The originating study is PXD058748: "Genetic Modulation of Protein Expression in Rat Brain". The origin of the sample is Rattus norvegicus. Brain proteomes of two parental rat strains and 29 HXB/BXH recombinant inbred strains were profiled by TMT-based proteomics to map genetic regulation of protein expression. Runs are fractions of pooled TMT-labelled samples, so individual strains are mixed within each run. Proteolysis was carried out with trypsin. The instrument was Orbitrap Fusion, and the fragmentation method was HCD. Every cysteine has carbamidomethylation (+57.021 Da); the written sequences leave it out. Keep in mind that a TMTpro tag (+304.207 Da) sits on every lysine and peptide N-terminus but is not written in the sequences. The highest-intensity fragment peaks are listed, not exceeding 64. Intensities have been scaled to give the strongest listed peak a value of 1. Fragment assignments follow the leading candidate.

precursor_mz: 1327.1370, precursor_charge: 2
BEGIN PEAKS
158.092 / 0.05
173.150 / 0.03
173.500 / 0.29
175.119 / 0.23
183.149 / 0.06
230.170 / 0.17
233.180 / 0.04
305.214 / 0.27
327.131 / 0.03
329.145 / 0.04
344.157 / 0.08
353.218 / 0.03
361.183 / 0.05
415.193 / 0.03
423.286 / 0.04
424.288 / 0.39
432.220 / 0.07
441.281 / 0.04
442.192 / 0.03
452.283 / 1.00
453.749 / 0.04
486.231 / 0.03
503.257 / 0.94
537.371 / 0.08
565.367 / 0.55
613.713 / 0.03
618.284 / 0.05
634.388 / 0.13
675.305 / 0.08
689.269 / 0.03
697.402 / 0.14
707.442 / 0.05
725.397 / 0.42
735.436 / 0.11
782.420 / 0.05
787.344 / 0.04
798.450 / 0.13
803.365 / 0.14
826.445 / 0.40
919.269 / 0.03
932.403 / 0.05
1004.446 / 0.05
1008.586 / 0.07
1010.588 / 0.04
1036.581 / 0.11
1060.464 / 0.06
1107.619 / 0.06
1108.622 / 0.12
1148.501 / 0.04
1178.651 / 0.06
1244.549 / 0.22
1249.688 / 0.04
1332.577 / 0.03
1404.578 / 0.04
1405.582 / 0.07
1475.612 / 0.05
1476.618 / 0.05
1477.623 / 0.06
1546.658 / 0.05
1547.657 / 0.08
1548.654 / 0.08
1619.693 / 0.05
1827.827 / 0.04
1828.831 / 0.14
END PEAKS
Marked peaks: y1-NH3 158.092; y1 175.119; intact tag 305.214; AEQ internal 329.145; y3-NH3 344.157; PLAA internal 353.218; y3 361.183; y4-NH3 415.193; a1 424.288; y4 432.220; PSGAE internal 442.192; b1 452.283; y5-NH3 486.231; y5 503.257; a2 537.371; b2 565.367; y6 618.284; y7 675.305; a3 697.402; b3 725.397; a4 798.450; y8 803.365; b4 826.445; y9 932.403; a6 1008.586; b6 1036.581; y11 1060.464; b7 1107.619; b8 1178.651; y13 1244.549; b9 1249.688; y14 1404.578; y15 1475.612; y15 13C 1476.618; y15 13C2 1477.623; y16 1546.658; y16 13C 1547.657; y16 13C2 1548.654; y19 1827.827
Best candidate: FLCTPLAAACPSGAEQGDAAGER (very high)
Modifications: only the fixed ones
Error: -0.1 ppm
Backbone bonds with an ion: 18 of 22
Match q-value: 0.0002
Protein match: Neuronal pentraxin receptor (Nptxr, O35764)
Protein positions: 93-115
Measured neutral mass: 2652.259 Da
Order not shown by the fragments: P5-L6, P11-S12, G13-A14, G21-E22